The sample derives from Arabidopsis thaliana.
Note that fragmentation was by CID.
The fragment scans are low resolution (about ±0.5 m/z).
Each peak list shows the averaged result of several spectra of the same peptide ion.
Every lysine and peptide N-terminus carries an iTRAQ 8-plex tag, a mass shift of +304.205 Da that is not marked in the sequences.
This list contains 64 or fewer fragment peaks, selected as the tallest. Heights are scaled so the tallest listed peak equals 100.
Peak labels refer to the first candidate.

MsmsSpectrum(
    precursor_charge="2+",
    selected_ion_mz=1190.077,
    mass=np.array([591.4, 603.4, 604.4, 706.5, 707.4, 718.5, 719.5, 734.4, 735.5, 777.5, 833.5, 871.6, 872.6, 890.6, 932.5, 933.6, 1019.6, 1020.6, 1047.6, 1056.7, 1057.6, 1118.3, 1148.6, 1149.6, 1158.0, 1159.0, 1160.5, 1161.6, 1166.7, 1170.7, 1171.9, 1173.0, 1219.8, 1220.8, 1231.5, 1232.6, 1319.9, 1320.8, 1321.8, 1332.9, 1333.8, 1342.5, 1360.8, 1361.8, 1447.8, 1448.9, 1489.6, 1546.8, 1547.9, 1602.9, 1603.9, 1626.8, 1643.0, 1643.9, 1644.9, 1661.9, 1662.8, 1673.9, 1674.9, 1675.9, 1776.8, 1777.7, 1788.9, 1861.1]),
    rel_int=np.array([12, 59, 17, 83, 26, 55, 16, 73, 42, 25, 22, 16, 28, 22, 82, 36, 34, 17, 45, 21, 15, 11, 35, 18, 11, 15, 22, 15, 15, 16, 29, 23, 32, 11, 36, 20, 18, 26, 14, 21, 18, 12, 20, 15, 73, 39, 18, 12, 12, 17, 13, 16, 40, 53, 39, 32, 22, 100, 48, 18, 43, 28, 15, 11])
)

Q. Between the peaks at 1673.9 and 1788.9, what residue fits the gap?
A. Subtraction gives 115.0, which matches the residue mass of aspartate (D) (115.0).

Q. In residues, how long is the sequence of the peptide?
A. It has 19 residues.

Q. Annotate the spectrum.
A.
603.4 → y(5)
718.5 → y(6)
833.5 → y(7)
932.5 → y(8)
1047.6 → y(9)
1231.5 → y(11)
1360.8 → y(12)
1489.6 → y(13)
1602.9 → y(14)
1673.9 → y(15)
1788.9 → y(16)
591.4 → b(3)
706.5 → b(4)
777.5 → b(5)
890.6 → b(6)
1019.6 → b(7)
1148.6 → b(8)
1219.8 → b(9)
1332.9 → b(10)
1447.8 → b(11)
1546.8 → b(12)
1661.9 → b(13)
1776.8 → b(14)
872.6 → b(6)-H2O
1643.9 → b(13)-H2O
604.4 → y(5) M+1
707.4 → b(4) M+1
719.5 → y(6) M+1
933.6 → y(8) M+1
1020.6 → b(7) M+1
1149.6 → b(8) M+1
1220.8 → b(9) M+1
1232.6 → y(11) M+1
1333.8 → b(10) M+1
1361.8 → y(12) M+1
1448.9 → b(11) M+1
1547.9 → b(12) M+1
1603.9 → y(14) M+1
1644.9 → b(13)-H2O M+1
1662.8 → b(13) M+1
1674.9 → y(15) M+1
1777.7 → b(14) M+1

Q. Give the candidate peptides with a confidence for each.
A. {"SQADALEEALDVDDLEADR": "high, 99%"}